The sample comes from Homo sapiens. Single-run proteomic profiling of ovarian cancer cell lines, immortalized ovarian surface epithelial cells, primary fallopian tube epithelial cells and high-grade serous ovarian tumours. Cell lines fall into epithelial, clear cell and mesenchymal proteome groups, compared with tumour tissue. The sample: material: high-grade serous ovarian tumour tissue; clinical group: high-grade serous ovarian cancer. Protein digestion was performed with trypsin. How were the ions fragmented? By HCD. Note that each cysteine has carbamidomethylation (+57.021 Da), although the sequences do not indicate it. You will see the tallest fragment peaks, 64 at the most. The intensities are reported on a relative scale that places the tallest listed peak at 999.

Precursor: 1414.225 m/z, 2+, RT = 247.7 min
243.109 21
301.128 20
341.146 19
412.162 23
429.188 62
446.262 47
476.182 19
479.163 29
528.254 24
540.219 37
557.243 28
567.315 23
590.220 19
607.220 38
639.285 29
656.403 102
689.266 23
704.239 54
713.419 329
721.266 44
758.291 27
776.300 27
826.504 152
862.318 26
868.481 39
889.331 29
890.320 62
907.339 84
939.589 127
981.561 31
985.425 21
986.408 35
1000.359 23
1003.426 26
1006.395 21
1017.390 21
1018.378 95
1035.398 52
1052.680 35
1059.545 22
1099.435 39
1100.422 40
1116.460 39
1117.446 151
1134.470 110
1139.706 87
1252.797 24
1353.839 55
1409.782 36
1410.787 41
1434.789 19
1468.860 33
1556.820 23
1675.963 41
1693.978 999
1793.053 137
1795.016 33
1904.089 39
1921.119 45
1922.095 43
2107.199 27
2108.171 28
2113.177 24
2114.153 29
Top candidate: MSMEQNWQVPQDTLSLLLGPLGELK - very high, 99%
Modified residues: none; Formula: C125H203N31O39S2; Monoisotopic mass: 2826.4296 Da; Backbone bonds with an ion: 16 of 24; Protein match: Tumor necrosis factor alpha-induced protein 2 (TNFAIP2, Q03169); Protein positions: 434-458; Order not fixed by the main ion series: M1-E4, P10-Q11, P20-L21, G22-K25
Fragment ions: 243.109 is internal QN; 301.128 is internal NW; 341.146 is internal PQD; 429.188 is internal QNW; 446.262 is y4; 476.182 is internal SMEQ; 479.163 is b4; 528.254 is internal NWQV; 607.220 is b5; 656.403 is y6; 704.239 is b6-NH3; 713.419 is y7; 721.266 is b6; 826.504 is y8; 889.331 is b7-H2O; 890.320 is b7-NH3; 907.339 is b7; 939.589 is y9; 1017.390 is b8-H2O; 1018.378 is b8-NH3; 1035.398 is b8; 1052.680 is y10; 1116.460 is b9-H2O; 1117.446 is b9-NH3; 1134.470 is b9; 1139.706 is y11; 1252.797 is y12; 1353.839 is y13; 1468.860 is y14; 1675.963 is y16-H2O; 1693.978 is y16; 1793.053 is y17; 1904.089 is y18-NH3; 1921.119 is y18; 2107.199 is y19